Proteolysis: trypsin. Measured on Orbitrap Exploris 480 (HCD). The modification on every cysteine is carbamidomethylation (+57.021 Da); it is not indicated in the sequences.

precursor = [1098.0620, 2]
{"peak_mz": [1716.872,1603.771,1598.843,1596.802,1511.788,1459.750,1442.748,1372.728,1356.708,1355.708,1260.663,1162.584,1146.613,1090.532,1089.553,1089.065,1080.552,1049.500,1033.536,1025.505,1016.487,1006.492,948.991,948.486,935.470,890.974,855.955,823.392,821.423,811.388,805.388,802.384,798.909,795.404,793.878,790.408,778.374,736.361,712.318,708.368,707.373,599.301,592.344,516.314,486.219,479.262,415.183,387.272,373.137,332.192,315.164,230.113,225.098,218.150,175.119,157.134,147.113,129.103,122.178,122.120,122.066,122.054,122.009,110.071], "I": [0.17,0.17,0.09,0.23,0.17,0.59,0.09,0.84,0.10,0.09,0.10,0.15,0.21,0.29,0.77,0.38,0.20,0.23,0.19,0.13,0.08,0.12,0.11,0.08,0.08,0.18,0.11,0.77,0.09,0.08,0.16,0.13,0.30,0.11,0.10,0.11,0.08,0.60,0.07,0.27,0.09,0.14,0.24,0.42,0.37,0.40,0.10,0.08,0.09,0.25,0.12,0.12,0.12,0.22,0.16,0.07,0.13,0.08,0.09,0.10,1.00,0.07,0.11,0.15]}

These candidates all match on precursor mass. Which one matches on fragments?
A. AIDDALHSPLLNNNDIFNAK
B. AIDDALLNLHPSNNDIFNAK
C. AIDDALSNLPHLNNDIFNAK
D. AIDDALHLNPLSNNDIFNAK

Option A. b and y ions matched: 27 for A, 19 for B, 19 for C and 21 for D.

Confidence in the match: almost certain
Fragment matches: 110.071 -> imm(H) | 129.103 -> y1-18 | 147.113 -> y1 | 157.134 -> a2 | 218.150 -> y2 | 225.098 -> HS internal | 315.164 -> y3-17 | 332.192 -> y3 | 415.183 -> b4 | 479.262 -> y4 | 486.219 -> b5 | 592.344 -> y5 | 599.301 -> b6 | 707.373 -> y6 | 708.368 -> a7 | 736.361 -> b7 | 793.878 -> b15-17^2 | 795.404 -> a8 | 798.909 -> y14^2 | 802.384 -> b15^2 | 805.388 -> b8-18 | 821.423 -> y7 | 823.392 -> b8 | 890.974 -> y16^2 | 935.470 -> y8 | 948.486 -> y17^2 | 948.991 -> y17^2+i | 1016.487 -> b19-17^2 | 1033.536 -> b10 | 1049.500 -> y9 | 1089.065 -> parent-18^2 | 1089.553 -> parent-17^2 | 1146.613 -> b11 | 1162.584 -> y10 | 1260.663 -> b12 | 1355.708 -> y12-17 | 1356.708 -> y12-17+i | 1372.728 -> y12 | 1459.750 -> y13 | 1596.802 -> y14 | 1603.771 -> b15 | 1716.872 -> b16